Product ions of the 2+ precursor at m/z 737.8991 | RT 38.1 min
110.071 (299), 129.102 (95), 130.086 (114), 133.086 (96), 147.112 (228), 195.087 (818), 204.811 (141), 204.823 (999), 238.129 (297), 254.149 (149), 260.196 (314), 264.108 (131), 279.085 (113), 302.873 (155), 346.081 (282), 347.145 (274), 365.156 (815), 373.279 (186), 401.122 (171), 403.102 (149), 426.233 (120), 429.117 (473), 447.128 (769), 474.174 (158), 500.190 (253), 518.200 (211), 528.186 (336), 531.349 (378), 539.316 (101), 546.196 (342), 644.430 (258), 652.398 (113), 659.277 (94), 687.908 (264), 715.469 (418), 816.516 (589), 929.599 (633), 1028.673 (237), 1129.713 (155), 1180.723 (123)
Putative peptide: HGC[Trioxidation]TVLTALGTILK (probable)
Modifications: trioxidation on C3
Molecular formula: C63H111N17O21S
Bonds covered: 11 of 13
Organism: Mus musculus
Order not fixed by the main ion series: H1-G2, G10-T11
Explained peaks:
- y_1, 147.112
- y_2, 260.196
- y_3, 373.279
- y_5, 531.349
- y_6, 644.430
- y_7, 715.469
- y_8, 816.516
- y_9, 929.599
- y_10, 1028.673
- y_11, 1129.713
- b_2, 195.087
- b_3, 346.081
- b_4, 447.128
- b_5, 546.196
- b_6, 659.277
- y_1-18, 129.102
- y_1-17, 130.086
- b_4-18, 429.117
- b_5-18, 528.186
- a_5, 518.200
- H immonium, 110.071

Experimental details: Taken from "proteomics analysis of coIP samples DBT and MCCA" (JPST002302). The sample comes from Mus musculus. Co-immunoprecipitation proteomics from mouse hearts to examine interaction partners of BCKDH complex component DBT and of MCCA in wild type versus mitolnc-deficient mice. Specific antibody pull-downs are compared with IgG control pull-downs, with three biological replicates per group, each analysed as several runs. For digestion, trypsin was used. Fragmentation by HCD; spectra measured on Q Exactive.